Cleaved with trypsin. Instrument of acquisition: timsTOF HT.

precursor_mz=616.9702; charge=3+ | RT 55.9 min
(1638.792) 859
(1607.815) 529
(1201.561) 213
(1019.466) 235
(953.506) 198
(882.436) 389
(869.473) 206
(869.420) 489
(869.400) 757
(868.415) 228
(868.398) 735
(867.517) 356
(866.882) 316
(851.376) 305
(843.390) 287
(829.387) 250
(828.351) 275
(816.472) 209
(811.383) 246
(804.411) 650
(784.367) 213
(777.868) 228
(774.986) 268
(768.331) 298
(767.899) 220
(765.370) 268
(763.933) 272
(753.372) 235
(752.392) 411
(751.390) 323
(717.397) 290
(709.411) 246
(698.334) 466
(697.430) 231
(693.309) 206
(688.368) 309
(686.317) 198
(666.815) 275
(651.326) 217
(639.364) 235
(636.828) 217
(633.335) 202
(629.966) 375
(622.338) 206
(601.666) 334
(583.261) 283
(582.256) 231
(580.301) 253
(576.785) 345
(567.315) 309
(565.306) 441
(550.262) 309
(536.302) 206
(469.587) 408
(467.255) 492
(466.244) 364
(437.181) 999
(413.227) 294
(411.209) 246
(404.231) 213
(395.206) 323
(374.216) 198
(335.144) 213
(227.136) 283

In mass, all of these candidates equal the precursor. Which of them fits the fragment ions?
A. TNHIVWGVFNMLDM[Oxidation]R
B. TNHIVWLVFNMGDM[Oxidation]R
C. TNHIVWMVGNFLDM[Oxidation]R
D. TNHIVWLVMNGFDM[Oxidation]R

C, which is TNHIVWMVGNFLDM[Oxidation]R. The number of matched b and y ions is 5 for A, 4 for B, 9 for C and 5 for D.

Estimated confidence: 0.99
Fragment assignments:
437.181  y3
869.400  y7 isotope
868.398  y7
698.334  b12-NH3++
565.306  b5
882.436  b7
466.244  b4
576.785  b10++
751.390  b6
550.262  y4
851.376  y7-NH3
829.387  b14-NH3++
811.383  y6
335.144  b3-H2O
536.302  int(HIVW)
633.335  y5-CH4SO